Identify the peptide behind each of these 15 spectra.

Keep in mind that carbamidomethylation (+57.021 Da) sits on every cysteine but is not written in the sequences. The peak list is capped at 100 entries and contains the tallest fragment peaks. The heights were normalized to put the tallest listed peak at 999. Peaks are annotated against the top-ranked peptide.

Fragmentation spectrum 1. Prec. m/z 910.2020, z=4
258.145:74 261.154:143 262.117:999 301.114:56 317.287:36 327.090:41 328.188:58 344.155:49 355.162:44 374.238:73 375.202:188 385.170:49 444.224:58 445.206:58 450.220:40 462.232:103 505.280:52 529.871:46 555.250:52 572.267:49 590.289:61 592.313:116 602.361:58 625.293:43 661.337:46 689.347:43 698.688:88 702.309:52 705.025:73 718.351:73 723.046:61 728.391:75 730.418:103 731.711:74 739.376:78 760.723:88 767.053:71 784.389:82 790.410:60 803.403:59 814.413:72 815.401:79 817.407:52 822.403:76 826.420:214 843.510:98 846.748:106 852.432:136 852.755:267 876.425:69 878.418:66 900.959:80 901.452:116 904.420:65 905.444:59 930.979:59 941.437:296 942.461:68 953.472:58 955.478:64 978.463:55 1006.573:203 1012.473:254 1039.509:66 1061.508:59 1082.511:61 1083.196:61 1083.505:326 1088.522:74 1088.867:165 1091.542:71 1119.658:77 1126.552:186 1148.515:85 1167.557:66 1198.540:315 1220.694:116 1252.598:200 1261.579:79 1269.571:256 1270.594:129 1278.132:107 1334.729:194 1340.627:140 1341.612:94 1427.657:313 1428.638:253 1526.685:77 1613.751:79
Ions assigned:
b2: 262.117
b9: 1083.505
y11: 1198.540
y14: 1427.657
y8: 941.437
y12: 1269.571
y9: 1012.473
y7: 826.420
b3: 375.202
b33(3+): 1126.552
b32(3+): 1088.867
y2: 261.154
y13: 1340.627
b25(3+): 852.432
y5: 592.313
b25(2+): 1278.132
b4: 462.232
y16: 1613.751
y6: 739.376
y15: 1526.685
y32(3+): 1088.522
int(VSA): 258.145
b6: 718.351
y3: 374.238
b7-NH3: 814.413
b5: 590.289
b23(3+): 790.410
b4-H2O: 444.224
b4-NH3: 445.206
y4: 505.280
int(SQQ): 344.155
Matches:
1. FNLSQQIDHPGPPKGASLHSVSAADAADSFSMLNK (confidence 0.99)
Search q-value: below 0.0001

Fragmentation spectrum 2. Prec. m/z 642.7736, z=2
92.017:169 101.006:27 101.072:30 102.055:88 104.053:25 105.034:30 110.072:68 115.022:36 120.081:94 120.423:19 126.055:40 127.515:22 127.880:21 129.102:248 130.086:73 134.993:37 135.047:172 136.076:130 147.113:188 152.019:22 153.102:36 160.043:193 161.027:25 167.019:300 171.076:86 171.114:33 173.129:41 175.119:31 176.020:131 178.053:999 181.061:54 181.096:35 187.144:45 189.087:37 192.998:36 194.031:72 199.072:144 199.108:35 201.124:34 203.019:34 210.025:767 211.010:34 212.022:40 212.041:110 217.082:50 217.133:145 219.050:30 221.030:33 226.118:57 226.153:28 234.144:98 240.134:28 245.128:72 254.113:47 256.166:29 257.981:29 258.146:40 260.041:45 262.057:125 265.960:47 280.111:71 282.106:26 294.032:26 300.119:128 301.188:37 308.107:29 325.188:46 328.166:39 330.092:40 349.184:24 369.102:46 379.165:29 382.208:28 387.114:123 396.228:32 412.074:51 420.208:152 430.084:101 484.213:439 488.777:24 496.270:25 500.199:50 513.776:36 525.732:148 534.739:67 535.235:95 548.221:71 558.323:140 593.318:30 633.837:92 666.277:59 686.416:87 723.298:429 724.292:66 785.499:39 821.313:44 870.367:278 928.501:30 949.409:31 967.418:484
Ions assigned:
y9: 967.418
y9(2+): 484.213
y7: 723.298
y8: 870.367
y1-H2O: 129.102
y1: 147.113
y4: 420.208
y10-H2O(2+): 525.732
b2-H2O: 199.072
b3-H2O: 300.119
y5: 535.235
immonium F: 120.081
a1: 102.055
y1-NH3: 130.086
int(PFGMD): 548.221
y10(2+): 534.739
y6: 666.277
b2: 217.082
y2-H2O: 258.146
a2: 189.087
y9-H2O: 949.409
immonium M: 104.053
Matches:
1. ESTPFGMDSGEK (confidence 0.99)
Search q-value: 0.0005

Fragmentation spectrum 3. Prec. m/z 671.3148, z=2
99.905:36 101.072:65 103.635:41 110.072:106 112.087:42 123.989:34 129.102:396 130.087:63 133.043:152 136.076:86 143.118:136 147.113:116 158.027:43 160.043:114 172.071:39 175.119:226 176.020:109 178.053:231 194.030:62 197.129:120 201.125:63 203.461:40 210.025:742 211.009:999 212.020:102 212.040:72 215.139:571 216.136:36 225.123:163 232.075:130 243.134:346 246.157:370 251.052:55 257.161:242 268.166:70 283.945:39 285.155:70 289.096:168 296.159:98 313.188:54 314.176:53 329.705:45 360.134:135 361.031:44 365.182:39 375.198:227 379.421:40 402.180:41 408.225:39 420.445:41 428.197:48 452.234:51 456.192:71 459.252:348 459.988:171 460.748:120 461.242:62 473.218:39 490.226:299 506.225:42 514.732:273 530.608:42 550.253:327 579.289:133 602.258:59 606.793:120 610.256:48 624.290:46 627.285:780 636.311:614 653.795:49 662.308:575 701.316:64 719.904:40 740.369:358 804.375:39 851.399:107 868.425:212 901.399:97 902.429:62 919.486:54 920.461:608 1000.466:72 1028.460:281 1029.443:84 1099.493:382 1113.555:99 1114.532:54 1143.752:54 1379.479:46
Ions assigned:
y5: 627.285
precursor-H2O(2+): 662.308
a2: 215.139
y9: 1099.493
y2: 246.157
y6: 740.369
b2: 243.134
y9(2+): 550.253
y4: 490.226
y8: 1028.460
y8(2+): 514.732
y3: 375.198
y1: 175.119
y7: 868.425
int(CQ): 289.096
b2-H2O: 225.123
immonium C(cam): 133.043
int(ACQ): 360.134
int(AC): 232.075
y10(2+): 606.793
y7-NH3: 851.399
immonium H: 110.072
b3-H2O: 296.159
b4-H2O: 456.192
immonium Q: 101.072
b5: 602.258
b3: 314.176
y5-NH3: 610.256
immonium R-NH3: 112.087
y8-NH3(2+): 506.225
int(CQI): 402.180
int(LACQ): 473.218
Matches:
1. ELACQIHDEAR (confidence 0.99)
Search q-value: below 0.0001

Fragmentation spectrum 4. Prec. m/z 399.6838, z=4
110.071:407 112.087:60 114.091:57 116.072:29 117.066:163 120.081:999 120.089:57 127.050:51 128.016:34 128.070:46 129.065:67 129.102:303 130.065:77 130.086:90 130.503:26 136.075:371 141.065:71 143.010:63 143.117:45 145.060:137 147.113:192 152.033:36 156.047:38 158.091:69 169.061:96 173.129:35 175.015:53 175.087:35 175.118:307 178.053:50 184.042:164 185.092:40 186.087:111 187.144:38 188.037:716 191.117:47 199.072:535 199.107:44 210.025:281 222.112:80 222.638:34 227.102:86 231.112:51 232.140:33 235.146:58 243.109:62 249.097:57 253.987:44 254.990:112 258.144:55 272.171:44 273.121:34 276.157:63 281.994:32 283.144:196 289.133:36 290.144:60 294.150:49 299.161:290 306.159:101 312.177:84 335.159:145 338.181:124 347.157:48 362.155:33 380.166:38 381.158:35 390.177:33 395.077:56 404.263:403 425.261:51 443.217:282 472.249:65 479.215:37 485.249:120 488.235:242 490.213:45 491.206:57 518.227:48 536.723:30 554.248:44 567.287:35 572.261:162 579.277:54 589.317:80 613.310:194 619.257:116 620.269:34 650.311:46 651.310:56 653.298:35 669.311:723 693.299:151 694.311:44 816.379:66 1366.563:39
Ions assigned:
immonium F: 120.081
y5: 669.311
immonium H: 110.071
y1: 175.118
y3: 443.217
a2: 117.066
y4: 572.261
y5(2+): 335.159
b2: 145.060
y2: 306.159
y3(2+): 222.112
y1-NH3: 158.091
y6: 816.379
immonium R-NH3: 112.087
b2-H2O: 127.050
y4-H2O: 554.248
int(QHN): 380.166
y2-NH3: 289.133
y10-H2O(2+): 653.298
b3: 273.121
int(NQF): 390.177
Matches:
1. SGQQHNQFPEHMR (confidence 0.99)
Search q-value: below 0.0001

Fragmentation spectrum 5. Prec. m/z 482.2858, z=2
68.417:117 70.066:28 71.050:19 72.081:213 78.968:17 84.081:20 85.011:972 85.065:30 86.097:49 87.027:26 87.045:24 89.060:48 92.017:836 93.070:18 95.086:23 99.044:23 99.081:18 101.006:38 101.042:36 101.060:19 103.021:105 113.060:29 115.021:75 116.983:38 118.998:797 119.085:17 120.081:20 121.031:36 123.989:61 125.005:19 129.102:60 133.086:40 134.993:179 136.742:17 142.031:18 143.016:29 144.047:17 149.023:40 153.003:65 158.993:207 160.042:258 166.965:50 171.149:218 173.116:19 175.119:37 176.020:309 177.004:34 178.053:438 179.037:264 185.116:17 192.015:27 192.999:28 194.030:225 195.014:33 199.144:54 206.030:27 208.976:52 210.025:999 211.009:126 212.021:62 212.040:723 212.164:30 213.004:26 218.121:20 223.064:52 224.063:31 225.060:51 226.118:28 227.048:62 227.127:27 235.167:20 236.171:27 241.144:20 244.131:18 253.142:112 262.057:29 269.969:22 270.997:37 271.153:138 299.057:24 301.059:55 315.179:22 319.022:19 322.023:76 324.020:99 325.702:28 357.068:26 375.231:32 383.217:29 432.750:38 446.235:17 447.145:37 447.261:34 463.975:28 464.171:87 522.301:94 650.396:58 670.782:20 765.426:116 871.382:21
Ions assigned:
a2: 171.149
immonium V: 72.081
y6: 765.426
y4-NH3(2+): 253.142
y4: 522.301
y5: 650.396
b2: 199.144
immonium L/I: 86.097
y7(2+): 432.750
y1: 175.119
y3: 375.231
y6(2+): 383.217
y5(2+): 325.702
immonium F: 120.081
immonium K-NH3: 84.081
Matches:
1. VVDKFSIR (confidence 0.90)
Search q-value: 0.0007

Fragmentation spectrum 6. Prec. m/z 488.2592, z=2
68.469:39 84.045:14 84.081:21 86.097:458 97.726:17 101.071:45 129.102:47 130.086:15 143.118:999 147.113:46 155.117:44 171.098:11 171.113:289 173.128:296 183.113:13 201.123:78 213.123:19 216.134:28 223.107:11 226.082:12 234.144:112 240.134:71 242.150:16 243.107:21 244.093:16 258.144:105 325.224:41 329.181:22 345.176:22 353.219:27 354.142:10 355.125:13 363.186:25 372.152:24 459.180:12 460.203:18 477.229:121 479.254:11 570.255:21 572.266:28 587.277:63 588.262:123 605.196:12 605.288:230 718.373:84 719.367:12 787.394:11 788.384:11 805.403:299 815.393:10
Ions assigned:
a2: 143.118
immonium L/I: 86.097
y7: 805.403
int(LS-CO): 173.128
b2: 171.113
y5: 605.288
y5-NH3: 588.262
y4: 477.229
y2: 234.144
b3: 258.144
y6: 718.373
int(LS): 201.123
b3-H2O: 240.134
y5-H2O: 587.277
y1-H2O: 129.102
y1: 147.113
immonium Q: 101.071
y2-H2O: 216.134
b4-H2O: 353.219
y3: 363.186
int(QNE): 372.152
int(SIQ): 329.181
y3-H2O: 345.176
immonium K-NH3: 84.081
int(QN): 243.107
y4-NH3: 460.203
int(NE): 244.093
int(IQ): 242.150
y1-NH3: 130.086
immonium E-H2O: 84.045
int(LS-H2O): 183.113
int(NE-H2O): 226.082
int(QNES): 459.180
y7-NH3: 788.384
precursor-H2O(2+): 479.254
y7-H2O: 787.394
int(QNE-H2O): 354.142
Matches:
1. GLSIQNESK (confidence 0.99)
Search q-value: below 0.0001

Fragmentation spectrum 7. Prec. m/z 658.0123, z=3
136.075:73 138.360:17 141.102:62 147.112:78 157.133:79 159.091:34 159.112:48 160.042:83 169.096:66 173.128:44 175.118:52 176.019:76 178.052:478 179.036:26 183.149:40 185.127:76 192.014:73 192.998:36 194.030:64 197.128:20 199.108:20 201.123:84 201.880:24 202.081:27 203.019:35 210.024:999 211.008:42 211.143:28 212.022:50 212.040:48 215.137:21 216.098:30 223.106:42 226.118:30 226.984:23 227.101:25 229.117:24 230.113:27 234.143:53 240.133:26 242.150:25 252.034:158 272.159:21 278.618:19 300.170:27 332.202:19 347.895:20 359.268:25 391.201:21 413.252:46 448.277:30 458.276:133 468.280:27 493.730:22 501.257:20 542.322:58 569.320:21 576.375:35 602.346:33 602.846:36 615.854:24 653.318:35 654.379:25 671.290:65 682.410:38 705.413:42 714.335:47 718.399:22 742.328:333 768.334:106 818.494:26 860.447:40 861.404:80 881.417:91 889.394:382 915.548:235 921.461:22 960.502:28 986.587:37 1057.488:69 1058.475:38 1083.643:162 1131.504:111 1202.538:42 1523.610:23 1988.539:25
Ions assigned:
b7: 768.334
y1: 147.112
b11: 1202.538
y9: 986.587
y11(2+): 602.846
y3: 359.268
b2: 227.101
a2: 199.108
Matches:
1. EPPEDSLFASELNLAVLK (confidence 0.85)
2. anything else (confidence 0.15)
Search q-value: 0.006

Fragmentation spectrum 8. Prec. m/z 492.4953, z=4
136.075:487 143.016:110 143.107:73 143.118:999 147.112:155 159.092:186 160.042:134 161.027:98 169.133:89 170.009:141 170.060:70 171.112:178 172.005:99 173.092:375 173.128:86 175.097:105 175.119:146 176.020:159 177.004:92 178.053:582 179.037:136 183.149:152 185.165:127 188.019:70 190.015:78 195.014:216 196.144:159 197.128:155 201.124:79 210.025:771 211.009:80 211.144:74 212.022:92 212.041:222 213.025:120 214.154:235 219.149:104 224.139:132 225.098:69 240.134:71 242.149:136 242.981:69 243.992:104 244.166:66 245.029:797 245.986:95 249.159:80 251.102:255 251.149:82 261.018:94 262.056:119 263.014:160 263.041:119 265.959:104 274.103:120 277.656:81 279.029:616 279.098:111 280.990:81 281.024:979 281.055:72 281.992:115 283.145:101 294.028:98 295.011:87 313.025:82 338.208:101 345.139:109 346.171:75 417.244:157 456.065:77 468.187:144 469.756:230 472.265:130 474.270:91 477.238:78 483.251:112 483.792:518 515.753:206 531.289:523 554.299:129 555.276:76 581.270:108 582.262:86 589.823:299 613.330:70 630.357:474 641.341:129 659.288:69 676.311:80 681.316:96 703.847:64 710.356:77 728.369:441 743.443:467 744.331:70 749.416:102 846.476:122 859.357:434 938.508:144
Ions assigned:
a2: 143.118
immonium Y: 136.075
y7: 728.369
y9(2+): 469.756
b2: 171.112
y4: 417.244
y1: 147.112
y9: 938.508
y5: 554.299
y6: 641.341
y5(2+): 277.656
y7-H2O: 710.356
Matches:
1. GLDYLHSQDPLSSHGNVK (confidence 0.90)
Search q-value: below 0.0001

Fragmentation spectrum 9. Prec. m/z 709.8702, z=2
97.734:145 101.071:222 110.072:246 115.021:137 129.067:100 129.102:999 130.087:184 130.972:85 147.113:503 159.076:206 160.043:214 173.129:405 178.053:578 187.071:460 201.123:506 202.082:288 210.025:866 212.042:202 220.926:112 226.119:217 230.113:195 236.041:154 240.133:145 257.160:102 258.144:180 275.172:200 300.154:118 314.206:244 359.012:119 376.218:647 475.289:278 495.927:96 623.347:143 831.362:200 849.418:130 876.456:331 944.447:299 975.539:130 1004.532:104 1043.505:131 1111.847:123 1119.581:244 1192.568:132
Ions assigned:
y1-H2O: 129.102
y3: 376.218
y1: 147.113
b2: 187.071
y7: 876.456
b8: 944.447
y4: 475.289
y9: 1119.581
int(IVT): 314.206
immonium Q: 101.071
a2: 159.076
y2: 275.172
b7: 831.362
y1-NH3: 130.087
y2-NH3: 258.144
b9: 1043.505
b3: 300.154
y2-H2O: 257.160
Matches:
1. DALDKCQIVTQK (confidence 0.99)
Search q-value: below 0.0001

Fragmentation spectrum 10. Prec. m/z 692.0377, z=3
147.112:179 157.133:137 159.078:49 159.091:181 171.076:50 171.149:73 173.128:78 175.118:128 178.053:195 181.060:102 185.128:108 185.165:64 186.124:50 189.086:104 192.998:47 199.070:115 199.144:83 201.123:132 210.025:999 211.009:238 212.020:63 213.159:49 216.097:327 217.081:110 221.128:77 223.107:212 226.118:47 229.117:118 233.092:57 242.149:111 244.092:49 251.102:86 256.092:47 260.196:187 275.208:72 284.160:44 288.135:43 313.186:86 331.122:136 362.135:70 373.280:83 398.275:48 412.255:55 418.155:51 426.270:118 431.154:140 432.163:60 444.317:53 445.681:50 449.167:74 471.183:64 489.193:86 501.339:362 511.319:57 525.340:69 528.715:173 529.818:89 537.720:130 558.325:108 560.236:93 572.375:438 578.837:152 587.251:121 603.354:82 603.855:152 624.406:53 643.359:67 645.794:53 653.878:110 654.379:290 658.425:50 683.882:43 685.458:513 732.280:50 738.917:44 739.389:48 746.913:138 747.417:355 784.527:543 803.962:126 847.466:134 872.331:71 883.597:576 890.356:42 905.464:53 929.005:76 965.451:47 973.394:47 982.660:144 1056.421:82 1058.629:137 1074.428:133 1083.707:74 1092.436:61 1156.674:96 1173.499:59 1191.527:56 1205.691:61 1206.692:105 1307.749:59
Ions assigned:
y9: 883.597
y8: 784.527
y7: 685.458
y6: 572.375
y5: 501.339
b2: 216.097
y2: 260.196
y1: 147.112
y10: 982.660
b3: 331.122
b12-H2O: 1074.428
b2-NH3: 199.070
int(IAG): 242.149
b6: 560.236
b5: 489.193
int(IAGA): 313.186
y3: 373.280
y11: 1083.707
b10-H2O: 872.331
b5-H2O: 471.183
b12: 1092.436
b13-H2O: 1173.499
y4: 444.317
b4: 418.155
b8: 732.280
int(AGD): 244.092
b11-H2O: 973.394
b10: 890.356
Matches:
1. SQDSAAGDGTTTVVVIAGALLK (confidence 0.99)
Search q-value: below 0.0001

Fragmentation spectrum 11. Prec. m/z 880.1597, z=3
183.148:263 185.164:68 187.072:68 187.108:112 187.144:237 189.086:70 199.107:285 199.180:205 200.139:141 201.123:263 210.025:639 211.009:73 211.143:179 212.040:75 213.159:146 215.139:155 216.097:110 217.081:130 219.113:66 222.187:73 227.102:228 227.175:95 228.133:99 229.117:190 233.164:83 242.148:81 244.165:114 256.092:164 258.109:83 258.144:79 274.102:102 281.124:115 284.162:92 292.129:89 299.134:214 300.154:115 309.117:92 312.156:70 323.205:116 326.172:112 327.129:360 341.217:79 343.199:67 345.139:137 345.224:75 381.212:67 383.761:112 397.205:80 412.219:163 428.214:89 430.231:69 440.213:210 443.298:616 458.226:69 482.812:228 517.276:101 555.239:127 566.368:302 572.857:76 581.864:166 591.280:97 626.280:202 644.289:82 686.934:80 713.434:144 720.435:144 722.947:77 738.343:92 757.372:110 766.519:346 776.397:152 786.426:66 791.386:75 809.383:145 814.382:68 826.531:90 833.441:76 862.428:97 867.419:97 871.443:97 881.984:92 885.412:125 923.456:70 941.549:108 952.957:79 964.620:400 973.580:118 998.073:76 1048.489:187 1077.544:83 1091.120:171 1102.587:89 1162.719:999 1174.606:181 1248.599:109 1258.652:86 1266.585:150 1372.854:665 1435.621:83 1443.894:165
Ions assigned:
y11: 1162.719
y13: 1372.854
y4: 443.298
y9: 964.620
b4-H2O: 327.129
y7: 766.519
int(PT): 199.107
int(ID-CO): 201.123
int(PI-CO): 183.148
y9(2+): 482.812
b5-H2O: 440.213
int(II-CO): 199.180
b7-H2O: 626.280
int(ID): 229.117
b11: 1048.489
int(PI): 211.143
y21(2+): 1091.120
y11(2+): 581.864
y14: 1443.894
b3-H2O: 256.092
b13: 1266.585
y14-H2O(2+): 713.434
int(AK): 200.139
b4: 345.139
b6-H2O: 555.239
int(AID): 300.154
y7(2+): 383.761
int(GSA): 216.097
b8: 757.372
b13-H2O: 1248.599
y18(2+): 941.549
b3: 274.102
b10-H2O: 867.419
int(II): 227.175
int(GAY): 292.129
b7: 644.289
int(ALG): 242.148
int(PTPT): 397.205
y13(2+): 686.934
y19(2+): 998.073
y11-H2O(2+): 572.857
b5: 458.226
a5: 430.231
b2: 187.072
b9: 814.382
int(FA): 219.113
Matches:
1. EGSAIDALGAYFAPIPTPTPIIPAKK (confidence 0.90)
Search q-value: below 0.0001

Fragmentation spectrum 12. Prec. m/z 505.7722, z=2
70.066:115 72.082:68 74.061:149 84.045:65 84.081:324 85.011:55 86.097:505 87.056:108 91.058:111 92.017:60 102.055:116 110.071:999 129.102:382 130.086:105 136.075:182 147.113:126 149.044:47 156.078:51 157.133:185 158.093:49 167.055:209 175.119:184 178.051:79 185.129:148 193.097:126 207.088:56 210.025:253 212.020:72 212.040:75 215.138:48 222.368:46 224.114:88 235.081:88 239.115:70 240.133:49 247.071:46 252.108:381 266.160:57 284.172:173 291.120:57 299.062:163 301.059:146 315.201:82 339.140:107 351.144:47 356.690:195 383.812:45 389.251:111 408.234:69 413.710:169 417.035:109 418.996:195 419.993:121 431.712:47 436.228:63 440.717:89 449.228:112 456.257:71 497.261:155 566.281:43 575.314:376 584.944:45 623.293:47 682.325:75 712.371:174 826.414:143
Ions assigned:
immonium H: 110.071
immonium L/I: 86.097
int(NH): 252.108
y5: 575.314
y6(2+): 356.690
a2: 157.133
y1: 175.119
y6: 712.371
y7(2+): 413.710
precursor-NH3(2+): 497.261
immonium T: 74.061
b2: 185.129
y7: 826.414
immonium E: 102.055
y8(2+): 449.228
y3: 389.251
immonium N: 87.056
y8-NH3(2+): 440.717
int(NH-CO): 224.114
a4: 408.234
immonium E-H2O: 84.045
b4: 436.228
y1-NH3: 158.093
int(LT): 215.138
Matches:
1. LANHGELTR (confidence 0.99)
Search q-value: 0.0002

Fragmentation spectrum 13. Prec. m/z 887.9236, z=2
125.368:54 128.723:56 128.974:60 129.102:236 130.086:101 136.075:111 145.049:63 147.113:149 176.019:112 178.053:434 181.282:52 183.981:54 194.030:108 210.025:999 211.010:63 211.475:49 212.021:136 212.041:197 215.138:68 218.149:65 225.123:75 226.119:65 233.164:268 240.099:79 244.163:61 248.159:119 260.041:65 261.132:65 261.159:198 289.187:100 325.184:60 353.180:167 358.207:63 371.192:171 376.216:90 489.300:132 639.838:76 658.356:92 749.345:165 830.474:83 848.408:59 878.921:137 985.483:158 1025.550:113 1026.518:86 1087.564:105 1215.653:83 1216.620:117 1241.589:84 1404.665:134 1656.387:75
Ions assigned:
y1-H2O: 129.102
b3: 371.192
b3-H2O: 353.180
y7: 749.345
y9: 985.483
y1: 147.113
precursor-H2O(2+): 878.921
y12: 1404.665
immonium Y: 136.075
y1-NH3: 130.086
y3: 289.187
b8: 1026.518
y11: 1241.589
b2-H2O: 225.123
a2: 215.138
y2: 218.149
y8: 848.408
Matches:
1. ELQYQQHVAEMEAAK (confidence 0.99)
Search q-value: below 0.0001

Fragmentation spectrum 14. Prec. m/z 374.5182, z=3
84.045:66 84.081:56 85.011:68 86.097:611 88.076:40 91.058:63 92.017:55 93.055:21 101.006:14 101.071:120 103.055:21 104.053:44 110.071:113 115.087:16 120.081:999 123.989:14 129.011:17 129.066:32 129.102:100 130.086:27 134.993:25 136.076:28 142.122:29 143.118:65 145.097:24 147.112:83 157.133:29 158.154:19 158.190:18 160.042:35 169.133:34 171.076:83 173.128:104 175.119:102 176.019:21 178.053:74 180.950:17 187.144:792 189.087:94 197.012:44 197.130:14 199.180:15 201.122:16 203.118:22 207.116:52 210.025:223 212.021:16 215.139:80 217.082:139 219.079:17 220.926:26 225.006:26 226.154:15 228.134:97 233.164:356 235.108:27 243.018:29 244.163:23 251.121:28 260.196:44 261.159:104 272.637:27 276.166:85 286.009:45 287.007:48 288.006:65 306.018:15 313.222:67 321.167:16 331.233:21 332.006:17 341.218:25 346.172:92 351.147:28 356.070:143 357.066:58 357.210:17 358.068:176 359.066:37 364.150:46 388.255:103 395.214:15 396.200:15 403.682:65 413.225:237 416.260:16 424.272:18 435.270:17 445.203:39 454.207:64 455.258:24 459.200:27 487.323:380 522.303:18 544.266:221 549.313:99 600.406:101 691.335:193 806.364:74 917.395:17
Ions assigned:
immonium F: 120.081
a2: 187.144
immonium L/I: 86.097
y3: 413.225
y4: 544.266
y5: 691.335
int(TD): 217.082
immonium H: 110.071
y1: 175.119
int(TD-CO): 189.087
y5(2+): 346.172
y2: 276.166
b2: 215.139
y6: 806.364
y6(2+): 403.682
y7(2+): 454.207
y3(2+): 207.116
int(TDF): 364.150
immonium M: 104.053
y7-H2O(2+): 445.203
y4(2+): 272.637
y3-H2O: 395.214
y3-NH3: 396.200
b2-H2O: 197.130
Matches:
1. TLTDFMHTR (confidence 0.99)
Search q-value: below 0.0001

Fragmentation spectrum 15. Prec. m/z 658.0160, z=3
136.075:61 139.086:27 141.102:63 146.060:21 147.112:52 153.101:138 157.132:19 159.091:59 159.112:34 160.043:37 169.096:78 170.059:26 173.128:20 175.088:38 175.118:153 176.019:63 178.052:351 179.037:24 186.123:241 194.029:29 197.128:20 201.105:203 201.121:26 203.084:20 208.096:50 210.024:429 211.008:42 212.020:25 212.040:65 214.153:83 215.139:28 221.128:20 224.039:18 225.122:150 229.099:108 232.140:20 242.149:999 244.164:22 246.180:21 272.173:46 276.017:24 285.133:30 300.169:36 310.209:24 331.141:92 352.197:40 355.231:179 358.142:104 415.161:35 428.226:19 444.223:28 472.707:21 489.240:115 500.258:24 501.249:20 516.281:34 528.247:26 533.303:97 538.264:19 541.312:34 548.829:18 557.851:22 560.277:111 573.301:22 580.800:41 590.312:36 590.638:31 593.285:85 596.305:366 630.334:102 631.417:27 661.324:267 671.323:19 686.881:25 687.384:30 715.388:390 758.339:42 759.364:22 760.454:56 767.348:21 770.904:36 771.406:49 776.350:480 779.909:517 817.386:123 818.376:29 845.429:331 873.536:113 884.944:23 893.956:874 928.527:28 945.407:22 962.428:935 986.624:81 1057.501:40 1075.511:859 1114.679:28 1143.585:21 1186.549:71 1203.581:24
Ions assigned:
y16(2+): 893.956
y14(2+): 779.909
y13(2+): 715.388
y16(3+): 596.305
y15(2+): 845.429
b2: 186.123
y1: 175.118
int(PME): 358.142
y11(2+): 630.334
y5: 533.303
b2-NH3: 169.096
y14-H2O(2+)+i: 771.406
y10(2+): 580.800
y14-H2O(2+): 770.904
int(PMEG): 415.161
y9(2+): 516.281
y12(2+)+i: 687.384
int(PMEGI): 528.247
y12(2+): 686.881
y16-H2O(2+): 884.944
int(VRDG): 428.226
Matches:
1. GKPMEGIVEQVRDGSTIR (confidence 0.99)
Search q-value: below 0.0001

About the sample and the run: organism=Arabidopsis thaliana. Proteins were cut into peptides with trypsin.